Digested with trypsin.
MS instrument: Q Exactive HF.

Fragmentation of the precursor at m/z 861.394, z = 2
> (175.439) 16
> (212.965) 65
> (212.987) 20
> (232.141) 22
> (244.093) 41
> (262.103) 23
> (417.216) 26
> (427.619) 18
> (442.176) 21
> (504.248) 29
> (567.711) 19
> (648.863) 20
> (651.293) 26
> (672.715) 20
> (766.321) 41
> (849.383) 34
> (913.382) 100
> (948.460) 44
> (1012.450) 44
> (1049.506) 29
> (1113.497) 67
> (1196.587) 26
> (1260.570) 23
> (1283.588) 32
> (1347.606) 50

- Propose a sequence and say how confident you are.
  SSSLSFTVFDM[+15.9949]SGQGR (high, 99%)

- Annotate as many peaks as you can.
  913.382 = y8+, 1113.497 = y10+, 1347.606 = y12+, 1012.450 = y9+, 244.093 = b3-H2O+, 766.321 = y7+, 849.383 = y8-CH4SO+, 504.248 = y5+, 1049.506 = y10-CH4SO+, 651.293 = y6+, 417.216 = y4+, 262.103 = b3+, 1260.570 = y11+, 232.141 = y2+